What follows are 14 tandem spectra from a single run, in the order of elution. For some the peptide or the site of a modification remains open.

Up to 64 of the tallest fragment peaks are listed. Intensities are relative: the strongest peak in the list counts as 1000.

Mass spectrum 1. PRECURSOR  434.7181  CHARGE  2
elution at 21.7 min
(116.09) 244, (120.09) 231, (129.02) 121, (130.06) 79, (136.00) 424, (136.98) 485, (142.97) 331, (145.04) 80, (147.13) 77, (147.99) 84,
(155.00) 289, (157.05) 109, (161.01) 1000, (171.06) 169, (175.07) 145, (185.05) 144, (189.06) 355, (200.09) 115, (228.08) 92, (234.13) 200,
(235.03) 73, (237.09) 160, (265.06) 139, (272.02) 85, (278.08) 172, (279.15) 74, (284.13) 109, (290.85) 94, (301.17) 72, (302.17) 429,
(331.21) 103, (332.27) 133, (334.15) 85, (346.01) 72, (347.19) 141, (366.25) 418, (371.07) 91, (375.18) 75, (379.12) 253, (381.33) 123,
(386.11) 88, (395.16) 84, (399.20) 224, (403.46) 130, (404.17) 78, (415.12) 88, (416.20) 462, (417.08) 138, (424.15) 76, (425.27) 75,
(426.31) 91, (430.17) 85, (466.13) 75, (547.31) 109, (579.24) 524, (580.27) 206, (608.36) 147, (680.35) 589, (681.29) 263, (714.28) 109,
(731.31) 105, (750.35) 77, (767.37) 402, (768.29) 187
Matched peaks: y1 155.00; y2 302.17; y3 416.20; y4 579.24; y5 680.35; y6 767.37; b2 189.06; b6 714.28; y2-H2O 284.13; y3-NH3 399.20; y6-NH3 750.35; y6-H2O++ 375.18; b2-H2O 171.06; b3-H2O 272.02; a2 161.01; immonium F 120.09; immonium Y 136.00; y3 M+1 417.08; y4 M+1 580.27; y5 M+1 681.29; y6 M+1 768.29
Matches:
1. TSTYNFK[+8.0142], 0.99
Mods: a heavy SILAC label on K7 | Error: -0.2 ppm | Matched intensity: 53% | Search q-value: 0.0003 | Precursor neutral mass: 867.422 Da

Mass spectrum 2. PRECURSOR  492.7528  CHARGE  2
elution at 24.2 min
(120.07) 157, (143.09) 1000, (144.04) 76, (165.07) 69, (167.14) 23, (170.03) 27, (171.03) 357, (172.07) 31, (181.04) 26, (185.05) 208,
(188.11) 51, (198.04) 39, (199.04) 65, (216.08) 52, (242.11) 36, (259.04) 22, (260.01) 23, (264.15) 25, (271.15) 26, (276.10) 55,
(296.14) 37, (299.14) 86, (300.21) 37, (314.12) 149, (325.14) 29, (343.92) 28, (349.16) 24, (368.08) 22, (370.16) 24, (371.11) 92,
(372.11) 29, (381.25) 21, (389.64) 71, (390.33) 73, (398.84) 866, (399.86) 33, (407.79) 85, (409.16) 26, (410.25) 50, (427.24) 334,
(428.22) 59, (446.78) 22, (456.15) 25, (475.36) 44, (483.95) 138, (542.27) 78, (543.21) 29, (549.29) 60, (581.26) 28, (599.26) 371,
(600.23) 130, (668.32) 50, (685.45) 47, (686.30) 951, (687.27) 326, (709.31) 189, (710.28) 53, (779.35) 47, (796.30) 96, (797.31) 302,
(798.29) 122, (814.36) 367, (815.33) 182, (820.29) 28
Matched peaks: y1 185.05; y2 314.12; y3 427.24; y4 542.27; y5 599.26; y6 686.30; y7 814.36; y7++ 407.79; b2 171.03; b3 299.14; y1-H2O 167.14; y2-H2O 296.14; y3-NH3 410.25; y5-H2O 581.26; y6-H2O 668.32; y7-H2O 796.30; y7-NH3 797.31; y7-H2O++ 398.84; b4-H2O 368.08; a2 143.09; a3 271.15; precursor-H2O++ 483.95; y3 M+1 428.22; y4 M+1 543.21; y5 M+1 600.23; y6 M+1 687.27; y7-NH3 M+1 798.29; y7 M+1 815.33
Matches:
1. GLQSGDLER[+10.0083], 0.99
Mods: a heavy SILAC label on R9 | Error: -0.1 ppm | Matched intensity: 79% | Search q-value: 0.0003 | Precursor neutral mass: 983.491 Da

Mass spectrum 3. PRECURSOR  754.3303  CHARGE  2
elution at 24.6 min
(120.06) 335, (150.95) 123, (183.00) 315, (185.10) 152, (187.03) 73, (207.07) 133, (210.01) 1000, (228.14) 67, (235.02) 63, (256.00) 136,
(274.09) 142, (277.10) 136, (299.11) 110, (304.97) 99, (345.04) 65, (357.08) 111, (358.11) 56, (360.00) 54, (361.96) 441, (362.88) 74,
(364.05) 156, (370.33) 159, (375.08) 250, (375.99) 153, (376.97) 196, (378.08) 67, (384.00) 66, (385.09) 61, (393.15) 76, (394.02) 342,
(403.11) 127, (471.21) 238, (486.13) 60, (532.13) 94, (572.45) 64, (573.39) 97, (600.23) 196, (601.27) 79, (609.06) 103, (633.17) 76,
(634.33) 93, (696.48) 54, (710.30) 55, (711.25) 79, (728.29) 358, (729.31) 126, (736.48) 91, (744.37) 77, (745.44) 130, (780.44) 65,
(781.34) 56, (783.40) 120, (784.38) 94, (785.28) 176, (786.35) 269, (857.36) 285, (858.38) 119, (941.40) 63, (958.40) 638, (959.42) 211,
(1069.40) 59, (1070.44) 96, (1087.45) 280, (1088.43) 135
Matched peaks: y1 185.10; y2 299.11; y4 471.21; y5 600.23; y6 728.29; y7 857.36; y8 958.40; y9 1087.45; b2 187.03; b3 274.09; b7 780.44; y6-H2O 710.30; y6-NH3 711.25; y8-NH3 941.40; y9-H2O 1069.40; y9-NH3 1070.44; b3-H2O 256.00; b4-H2O 403.11; b5-H2O 532.13; b6-H2O 633.17; a4 393.15; precursor-H2O++ 745.44; immonium F 120.06; y5 M+1 601.27; y6 M+1 729.31; y7 M+1 858.38; y8 M+1 959.42; y9 M+1 1088.43
Matches:
1. EGSFETEQETANR[+10.0083], 0.99
Mods: a heavy SILAC label on R13 | Error: -0.1 ppm | Matched intensity: 45% | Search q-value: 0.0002 | Precursor neutral mass: 1506.646 Da

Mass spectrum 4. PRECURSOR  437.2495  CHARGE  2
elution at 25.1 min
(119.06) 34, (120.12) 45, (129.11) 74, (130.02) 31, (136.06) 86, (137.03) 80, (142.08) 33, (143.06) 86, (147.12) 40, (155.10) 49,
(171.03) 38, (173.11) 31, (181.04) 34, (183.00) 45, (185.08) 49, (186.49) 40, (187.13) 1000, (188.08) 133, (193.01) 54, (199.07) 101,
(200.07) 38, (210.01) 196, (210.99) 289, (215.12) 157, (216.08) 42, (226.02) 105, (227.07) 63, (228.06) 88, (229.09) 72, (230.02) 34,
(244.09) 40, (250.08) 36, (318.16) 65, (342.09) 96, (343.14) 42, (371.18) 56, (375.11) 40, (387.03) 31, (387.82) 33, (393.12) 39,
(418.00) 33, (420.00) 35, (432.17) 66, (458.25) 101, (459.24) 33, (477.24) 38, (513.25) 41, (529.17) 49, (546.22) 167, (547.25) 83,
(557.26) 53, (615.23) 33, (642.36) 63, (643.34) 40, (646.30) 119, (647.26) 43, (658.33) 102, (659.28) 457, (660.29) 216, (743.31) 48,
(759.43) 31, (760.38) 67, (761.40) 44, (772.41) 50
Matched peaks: y1 155.10; y2 318.16; y3 432.17; y4 546.22; y5 659.28; y6 772.41; b2 215.12; y4-NH3 529.17; a2 187.13; immonium Y 136.06; y5 M+1 660.29
Matches:
1. TLINNYK[+8.0142], 0.95
Mods: a heavy SILAC label on K7 | Error: -0.3 ppm | Matched intensity: 42% | Precursor neutral mass: 872.484 Da

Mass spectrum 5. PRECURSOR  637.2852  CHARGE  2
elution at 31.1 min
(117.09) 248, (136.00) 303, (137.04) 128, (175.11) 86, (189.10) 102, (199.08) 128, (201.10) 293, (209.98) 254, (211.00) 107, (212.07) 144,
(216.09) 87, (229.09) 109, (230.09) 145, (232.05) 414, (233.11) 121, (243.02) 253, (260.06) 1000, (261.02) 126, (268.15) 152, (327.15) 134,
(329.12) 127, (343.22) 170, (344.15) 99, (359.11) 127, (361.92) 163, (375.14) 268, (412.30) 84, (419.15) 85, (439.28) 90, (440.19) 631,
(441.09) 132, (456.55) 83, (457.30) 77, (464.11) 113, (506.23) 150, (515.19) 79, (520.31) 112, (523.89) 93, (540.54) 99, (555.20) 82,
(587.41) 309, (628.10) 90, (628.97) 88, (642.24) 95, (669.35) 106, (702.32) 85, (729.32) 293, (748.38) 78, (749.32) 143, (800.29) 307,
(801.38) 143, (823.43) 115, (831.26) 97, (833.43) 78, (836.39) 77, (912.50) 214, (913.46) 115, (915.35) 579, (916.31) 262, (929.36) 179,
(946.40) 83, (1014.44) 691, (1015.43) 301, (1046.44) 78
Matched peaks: y2 212.07; y3 343.22; y4 440.19; y5 555.20; y6 642.24; y7 729.32; y8 800.29; y9 915.35; y10 1014.44; b2 260.06; b3 359.11; a2 232.05; precursor-H2O++ 628.10; y4 M+1 441.09; y8 M+1 801.38; y9 M+1 916.31; y10 M+1 1015.43
Matches:
1. VC[+57.0215]VDASSDPMGK[+8.0142], 0.99
Mods: carbamidomethylation on C2 and a heavy SILAC label on K12 | Error: -0.9 ppm | Matched intensity: 46% | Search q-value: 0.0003 | Precursor neutral mass: 1272.556 Da

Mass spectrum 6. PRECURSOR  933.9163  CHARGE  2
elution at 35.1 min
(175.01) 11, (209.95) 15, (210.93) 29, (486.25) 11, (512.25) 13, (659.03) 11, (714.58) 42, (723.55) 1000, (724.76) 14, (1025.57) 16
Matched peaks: nothing assigned
Matches: unknown
Precursor neutral mass: 1865.818 Da

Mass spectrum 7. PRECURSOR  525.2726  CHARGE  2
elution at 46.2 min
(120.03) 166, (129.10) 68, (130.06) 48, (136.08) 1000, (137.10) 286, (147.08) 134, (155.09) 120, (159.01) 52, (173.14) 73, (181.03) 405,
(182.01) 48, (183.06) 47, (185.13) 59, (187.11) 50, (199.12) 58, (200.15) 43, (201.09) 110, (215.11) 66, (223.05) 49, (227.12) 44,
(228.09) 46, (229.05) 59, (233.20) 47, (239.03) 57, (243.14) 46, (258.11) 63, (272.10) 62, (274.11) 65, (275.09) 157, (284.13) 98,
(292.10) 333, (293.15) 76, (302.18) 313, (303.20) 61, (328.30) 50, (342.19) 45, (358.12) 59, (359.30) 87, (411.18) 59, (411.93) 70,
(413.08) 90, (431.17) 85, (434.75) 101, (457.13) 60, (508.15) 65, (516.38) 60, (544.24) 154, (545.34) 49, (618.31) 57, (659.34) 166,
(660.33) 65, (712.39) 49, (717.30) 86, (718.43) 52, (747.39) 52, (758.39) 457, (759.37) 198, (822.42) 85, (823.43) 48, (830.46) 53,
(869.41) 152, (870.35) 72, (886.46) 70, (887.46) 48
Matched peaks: y1 155.09; y2 302.18; y3 431.17; y4 544.24; y5 659.34; y6 758.39; y7 886.46; b2 292.10; y2-H2O 284.13; y7-NH3 869.41; y7-H2O++ 434.75; b2-H2O 274.11; b2-NH3 275.09; immonium F 120.03; y4 M+1 545.34; y5 M+1 660.33; y6 M+1 759.37; y7-NH3 M+1 870.35; y7 M+1 887.46
Matches:
1. YQVDIEFK[+8.0142], 0.99
Mods: a heavy SILAC label on K8 | Error: -1.3 ppm | Matched intensity: 40% | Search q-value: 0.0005 | Precursor neutral mass: 1048.531 Da

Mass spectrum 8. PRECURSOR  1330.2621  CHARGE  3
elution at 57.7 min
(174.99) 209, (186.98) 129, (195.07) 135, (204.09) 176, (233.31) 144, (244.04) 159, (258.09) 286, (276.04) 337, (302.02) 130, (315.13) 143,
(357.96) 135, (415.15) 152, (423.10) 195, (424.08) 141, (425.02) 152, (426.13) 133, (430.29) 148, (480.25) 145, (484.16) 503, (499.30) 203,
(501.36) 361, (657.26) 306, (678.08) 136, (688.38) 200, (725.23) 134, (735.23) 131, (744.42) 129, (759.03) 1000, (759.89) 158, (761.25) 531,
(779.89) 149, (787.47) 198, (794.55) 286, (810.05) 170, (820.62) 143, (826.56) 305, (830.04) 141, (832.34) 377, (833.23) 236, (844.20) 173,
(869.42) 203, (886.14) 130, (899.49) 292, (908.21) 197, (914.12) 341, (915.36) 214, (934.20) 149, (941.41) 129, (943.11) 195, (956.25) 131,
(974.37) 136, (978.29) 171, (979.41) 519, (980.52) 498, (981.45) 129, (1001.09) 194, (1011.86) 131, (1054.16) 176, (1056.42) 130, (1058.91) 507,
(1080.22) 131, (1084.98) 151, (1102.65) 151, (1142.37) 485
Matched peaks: y1 174.99; y2 276.04; y3 423.10; y5 657.26; y13++ 759.03; b2 258.09; b6 761.25; b7 832.34; b8 979.41; b17++ 1001.09; b18++ 1058.91; b4-NH3 484.16; b7 M+1 833.23
Matches:
1. KEENPYAFYGQETEQADDVSVAPSETSTQESFFTR via the M+1 peak, 0.98
Mods: none | Matched intensity: 36% | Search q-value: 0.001 | Precursor neutral mass: 3987.764 Da (M+1 peak)

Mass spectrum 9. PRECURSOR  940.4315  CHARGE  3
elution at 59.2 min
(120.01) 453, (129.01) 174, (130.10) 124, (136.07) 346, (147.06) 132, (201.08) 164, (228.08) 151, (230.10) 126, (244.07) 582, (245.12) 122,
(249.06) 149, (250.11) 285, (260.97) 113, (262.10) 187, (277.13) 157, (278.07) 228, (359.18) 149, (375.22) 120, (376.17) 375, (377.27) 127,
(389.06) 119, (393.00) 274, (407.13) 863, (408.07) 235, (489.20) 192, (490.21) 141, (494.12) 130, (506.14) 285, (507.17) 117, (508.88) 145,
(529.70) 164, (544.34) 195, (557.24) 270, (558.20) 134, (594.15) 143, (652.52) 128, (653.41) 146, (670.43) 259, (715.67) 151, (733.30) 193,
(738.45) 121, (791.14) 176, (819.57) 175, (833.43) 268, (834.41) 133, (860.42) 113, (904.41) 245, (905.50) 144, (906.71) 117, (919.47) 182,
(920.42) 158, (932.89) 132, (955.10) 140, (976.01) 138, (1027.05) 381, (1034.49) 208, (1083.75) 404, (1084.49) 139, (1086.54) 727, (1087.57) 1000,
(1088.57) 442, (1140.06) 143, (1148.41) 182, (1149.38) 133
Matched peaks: y1 147.06; y2 262.10; y3 376.17; y4 489.20; y6 733.30; y8 919.47; y10 1148.41; b2 228.08; b5 557.24; b6 670.43; b7 833.43; b8 904.41; y1-H2O 129.01; y2-H2O 244.07; immonium F 120.01; immonium Y 136.07; y3 M+1 377.27; b5 M+1 558.20; b7 M+1 834.41; b8 M+1 905.50; y10 M+1 1149.38
Matches:
1. KVESILYATAEGFEMNDGEDELNDK via the M+2 peak, 0.98
Mods: none | Matched intensity: 33% | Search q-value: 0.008 | Precursor neutral mass: 2818.273 Da (M+2 peak)

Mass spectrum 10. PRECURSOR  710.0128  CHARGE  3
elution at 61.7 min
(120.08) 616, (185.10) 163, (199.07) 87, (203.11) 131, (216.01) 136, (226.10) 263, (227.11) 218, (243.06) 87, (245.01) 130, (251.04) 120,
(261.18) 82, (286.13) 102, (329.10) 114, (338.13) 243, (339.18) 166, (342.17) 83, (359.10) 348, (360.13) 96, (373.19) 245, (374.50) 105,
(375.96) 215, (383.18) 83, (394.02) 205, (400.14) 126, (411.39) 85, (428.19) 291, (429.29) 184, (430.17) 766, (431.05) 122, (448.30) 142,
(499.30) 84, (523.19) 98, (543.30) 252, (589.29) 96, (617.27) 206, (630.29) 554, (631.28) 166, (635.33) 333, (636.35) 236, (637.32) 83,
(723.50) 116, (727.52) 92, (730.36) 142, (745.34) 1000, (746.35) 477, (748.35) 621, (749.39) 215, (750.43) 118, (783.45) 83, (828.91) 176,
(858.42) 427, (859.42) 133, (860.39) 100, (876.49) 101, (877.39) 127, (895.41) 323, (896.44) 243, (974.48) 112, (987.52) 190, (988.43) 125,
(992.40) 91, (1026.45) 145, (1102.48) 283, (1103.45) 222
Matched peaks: y1 185.10; y2 286.13; y3 373.19; y4 430.17; y5 543.30; y6 630.29; y7 745.34; y8 858.42; y9 987.52; y10 1102.48; b3 338.13; b6 635.33; b7 748.35; b8 895.41; b8++ 448.30; b9 1026.45; b7-H2O 730.36; b8-H2O 877.39; y11++ or b6-H2O 617.27; immonium F 120.08; y4 M+1 431.05; y6 M+1 631.28; y7 M+1 746.35; b7 M+1 749.39; y8 M+1 859.42; y9 M+1 988.43; y10 M+1 1103.45
Matches:
1. EHAPSIIFMDEIDSIGSTR[+10.0083], 0.99
Mods: a heavy SILAC label on R19 | Error: -0.8 ppm | Matched intensity: 62% | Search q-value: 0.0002 | Precursor neutral mass: 2127.017 Da

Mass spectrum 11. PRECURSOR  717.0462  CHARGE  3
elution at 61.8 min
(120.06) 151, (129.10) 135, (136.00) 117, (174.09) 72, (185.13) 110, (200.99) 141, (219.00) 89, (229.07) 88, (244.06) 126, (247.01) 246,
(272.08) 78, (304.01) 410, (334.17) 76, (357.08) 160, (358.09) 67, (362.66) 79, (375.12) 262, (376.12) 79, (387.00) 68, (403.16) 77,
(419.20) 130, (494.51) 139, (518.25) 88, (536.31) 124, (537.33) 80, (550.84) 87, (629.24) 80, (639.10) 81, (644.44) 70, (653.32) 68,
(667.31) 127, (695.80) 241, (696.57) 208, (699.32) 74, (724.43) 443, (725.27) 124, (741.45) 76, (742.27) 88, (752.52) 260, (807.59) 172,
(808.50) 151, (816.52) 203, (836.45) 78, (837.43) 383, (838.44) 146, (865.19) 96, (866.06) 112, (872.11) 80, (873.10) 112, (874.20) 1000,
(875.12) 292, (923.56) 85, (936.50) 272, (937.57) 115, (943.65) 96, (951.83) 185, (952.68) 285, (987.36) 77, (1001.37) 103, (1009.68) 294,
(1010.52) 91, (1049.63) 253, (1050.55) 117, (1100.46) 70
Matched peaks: y4 536.31; y5 667.31; y5++ 334.17; y6 724.43; y6++ 362.66; y7 837.43; y7++ 419.20; y8 936.50; y9 1049.63; y11++ 639.10; y12++ 695.80; y13++ 752.52; y14++ 816.52; y15++ 874.20; y16++ 923.56; y18++ 1009.68; b2 247.01; b3 304.01; b4 403.16; b9 987.36; b9++ 494.51; b10 1100.46; b10++ 550.84; b2-H2O 229.07; b6-NH3 629.24; a2 219.00; a4 375.12; b5 or y4-H2O 518.25; b7-NH3 or b14++ 742.27; b15++ or y14-H2O++ 807.59; y6 M+1 725.27; y7 M+1 838.44; y8 M+1 937.57; y9 M+1 1050.55
Matches:
1. MDGVDQLNNILVIGMTNR[+10.0083]K[+8.0142], 0.99
Mods: a heavy SILAC label on R18 and a heavy SILAC label on K19 | Error: +0.8 ppm | Matched intensity: 65% | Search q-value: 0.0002 | Precursor neutral mass: 2148.117 Da

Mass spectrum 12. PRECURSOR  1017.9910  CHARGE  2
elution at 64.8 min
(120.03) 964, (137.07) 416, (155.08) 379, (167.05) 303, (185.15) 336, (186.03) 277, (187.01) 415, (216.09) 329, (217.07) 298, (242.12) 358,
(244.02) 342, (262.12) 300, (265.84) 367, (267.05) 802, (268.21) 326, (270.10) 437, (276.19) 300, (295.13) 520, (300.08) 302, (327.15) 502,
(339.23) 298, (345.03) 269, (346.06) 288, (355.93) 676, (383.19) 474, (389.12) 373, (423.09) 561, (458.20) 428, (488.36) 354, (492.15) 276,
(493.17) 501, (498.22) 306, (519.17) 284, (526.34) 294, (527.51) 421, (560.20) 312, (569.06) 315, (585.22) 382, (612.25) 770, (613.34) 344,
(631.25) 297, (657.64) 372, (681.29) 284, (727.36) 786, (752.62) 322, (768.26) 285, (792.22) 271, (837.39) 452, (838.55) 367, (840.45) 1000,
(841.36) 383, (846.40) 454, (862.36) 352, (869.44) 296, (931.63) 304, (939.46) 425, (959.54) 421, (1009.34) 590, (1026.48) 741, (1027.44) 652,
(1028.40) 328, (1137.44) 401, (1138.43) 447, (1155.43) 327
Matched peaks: y1 155.08; y2 270.10; y3 383.19; y4 498.22; y5 612.25; y6 727.36; y7 840.45; y8 939.46; y9 1026.48; b2 295.13; b3 423.09; b6 768.26; y1-H2O 137.07; b4-H2O 492.15; b4-NH3 493.17; a2 267.05; y5 M+1 613.34; y7 M+1 841.36
Matches:
1. FFQSEEIQSVLDNDLDK[+8.0142], 0.99
Mods: a heavy SILAC label on K17 | Error: +0.1 ppm | Matched intensity: 35% | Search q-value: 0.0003 | Precursor neutral mass: 2033.967 Da

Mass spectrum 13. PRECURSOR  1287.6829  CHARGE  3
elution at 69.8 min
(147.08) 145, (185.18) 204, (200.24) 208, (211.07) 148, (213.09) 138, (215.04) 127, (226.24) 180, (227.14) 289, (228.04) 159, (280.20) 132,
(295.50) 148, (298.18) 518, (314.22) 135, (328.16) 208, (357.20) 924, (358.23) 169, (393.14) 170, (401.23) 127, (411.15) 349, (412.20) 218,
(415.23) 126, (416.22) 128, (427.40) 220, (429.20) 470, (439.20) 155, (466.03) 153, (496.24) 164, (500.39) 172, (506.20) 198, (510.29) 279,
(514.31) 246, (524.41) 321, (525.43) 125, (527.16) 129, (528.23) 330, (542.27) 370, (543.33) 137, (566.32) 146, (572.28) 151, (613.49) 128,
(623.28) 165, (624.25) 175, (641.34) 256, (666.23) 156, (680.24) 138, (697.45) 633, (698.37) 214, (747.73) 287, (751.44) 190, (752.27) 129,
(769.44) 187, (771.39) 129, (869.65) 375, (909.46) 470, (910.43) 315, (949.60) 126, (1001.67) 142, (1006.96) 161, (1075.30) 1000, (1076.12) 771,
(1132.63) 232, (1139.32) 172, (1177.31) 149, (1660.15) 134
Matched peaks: y1 147.08; y3 357.20; y5 527.16; y7 697.45; y9 909.46; y20++ 1075.30; y21++ 1132.63; y31++ 1660.15; b2 227.14; b3 328.16; b4 429.20; b4++ 215.04; b5 542.27; b6 641.34; b7 769.44; b9++ 506.20; y5-NH3 510.29; b4-H2O 411.15; b7-H2O 751.44; a4 401.23; a5 514.31; b6-H2O or y6-NH3 623.28; y3 M+1 358.23; b5 M+1 543.33; y7 M+1 698.37; y9 M+1 910.43
Matches:
1. LLTTLVQNQSNPSISDPTTLLEAERNDPDGLGLPLK via the M+1 peak, 0.90
Mods: none | Matched intensity: 51% | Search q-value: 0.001 | Precursor neutral mass: 3860.027 Da (M+1 peak)

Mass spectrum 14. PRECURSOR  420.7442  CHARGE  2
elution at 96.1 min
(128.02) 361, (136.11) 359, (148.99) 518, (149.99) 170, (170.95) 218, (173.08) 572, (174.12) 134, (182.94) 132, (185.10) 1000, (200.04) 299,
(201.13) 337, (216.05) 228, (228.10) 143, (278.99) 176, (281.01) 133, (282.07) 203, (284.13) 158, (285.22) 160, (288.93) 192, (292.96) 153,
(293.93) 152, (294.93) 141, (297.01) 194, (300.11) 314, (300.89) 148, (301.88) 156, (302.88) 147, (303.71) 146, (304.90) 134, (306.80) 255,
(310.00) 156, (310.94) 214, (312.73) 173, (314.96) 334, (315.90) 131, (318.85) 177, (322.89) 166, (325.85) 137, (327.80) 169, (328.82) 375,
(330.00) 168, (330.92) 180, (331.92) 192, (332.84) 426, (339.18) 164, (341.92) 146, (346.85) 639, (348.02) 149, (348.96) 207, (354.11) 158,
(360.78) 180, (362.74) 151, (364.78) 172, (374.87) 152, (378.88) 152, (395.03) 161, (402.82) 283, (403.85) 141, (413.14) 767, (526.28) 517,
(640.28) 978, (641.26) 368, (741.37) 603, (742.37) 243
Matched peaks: y1 185.10; y2 300.11; y3 413.14; y4 526.28; y5 640.28; y6 741.37; b2 201.13; y2-H2O 282.07; a2 173.08; y5 M+1 641.26; y6 M+1 742.37
Matches:
1. VTNIIDR[+10.0083], 0.50
2. VTNILDR[+10.0083], 0.50
Precursor neutral mass: 839.474 Da

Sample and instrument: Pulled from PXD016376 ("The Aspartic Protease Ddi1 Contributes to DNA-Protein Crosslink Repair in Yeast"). The sample was taken from Saccharomyces cerevisiae. Sample conditions: material: chromatin fraction. Proteins were cut into peptides with trypsin. Measured on Orbitrap Fusion (HCD). Expect fragment mass errors of up to 0.5 m/z.